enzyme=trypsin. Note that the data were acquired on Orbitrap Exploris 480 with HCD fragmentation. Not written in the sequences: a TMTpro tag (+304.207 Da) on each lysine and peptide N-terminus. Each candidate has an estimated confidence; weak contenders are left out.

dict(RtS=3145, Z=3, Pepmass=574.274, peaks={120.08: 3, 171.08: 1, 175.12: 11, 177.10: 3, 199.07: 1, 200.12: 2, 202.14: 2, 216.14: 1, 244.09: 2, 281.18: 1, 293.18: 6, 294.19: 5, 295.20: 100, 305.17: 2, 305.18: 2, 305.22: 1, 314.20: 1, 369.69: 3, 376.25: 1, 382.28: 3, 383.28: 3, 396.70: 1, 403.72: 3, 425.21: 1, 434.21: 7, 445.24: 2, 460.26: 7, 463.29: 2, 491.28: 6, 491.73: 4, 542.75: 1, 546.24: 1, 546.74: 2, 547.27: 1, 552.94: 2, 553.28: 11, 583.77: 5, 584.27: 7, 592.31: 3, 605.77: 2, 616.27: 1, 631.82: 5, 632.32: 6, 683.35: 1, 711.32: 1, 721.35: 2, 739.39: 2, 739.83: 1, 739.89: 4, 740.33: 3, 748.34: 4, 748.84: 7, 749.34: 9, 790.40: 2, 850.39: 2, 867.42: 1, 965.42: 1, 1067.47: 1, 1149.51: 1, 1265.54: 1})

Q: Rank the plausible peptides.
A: ADM[Oxidation]TDEEFMRR
How sure: very strong

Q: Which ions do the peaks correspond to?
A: 175.12: y_1; 434.21: y_6^2; 491.28: b_2; 491.73: y_7^2; 592.31: y_4-NH3; 369.69: y_5^2; 120.08: immonium F; 552.94: p-CH4SO^3; 305.17: y_4^2; 790.40: b_5-CH4SO; 463.29: a_2; 850.39: y_6-NH3; 445.24: y_3-NH3; 314.20: y_2-NH3; 867.42: y_6; 376.25: b_1; 425.21: y_6-H2O^2; 965.42: b_6-H2O; 305.22: intact tag

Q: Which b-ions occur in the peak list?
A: b1 and b2.

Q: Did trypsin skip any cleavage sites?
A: 1 altogether: after R10.

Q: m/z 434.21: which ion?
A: Ion y_6^2 is the peak at m/z 434.21: the last 6 residues (EEFMRR), charge 2+.